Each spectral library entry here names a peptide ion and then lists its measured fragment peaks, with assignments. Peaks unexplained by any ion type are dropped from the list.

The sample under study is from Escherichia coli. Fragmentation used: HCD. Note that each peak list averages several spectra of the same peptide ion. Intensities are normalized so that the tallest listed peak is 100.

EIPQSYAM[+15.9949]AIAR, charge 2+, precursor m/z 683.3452
136.08|85% [Imm-Y]
175.12|57% [y1]
215.14|100% [a2]
430.28|16% [y4]
504.75|17% [y9-H2O++]
530.29|17% [y10-CH4SO++]
553.29|18% [y10-H2O++]
562.29|26% [y10++]
562.78|28% [y10++ iso1]
584.35|17% [y6-CH4SO]
648.35|17% [y6]
747.42|26% [y7-CH4SO]
811.42|18% [y7]
834.45|80% [y8-CH4SO]
898.45|57% [y8]
962.51|16% [y9-CH4SO]
1026.50|24% [y9]
1059.56|35% [y10-CH4SO]
1123.55|14% [y10]
Estimated confidence: confident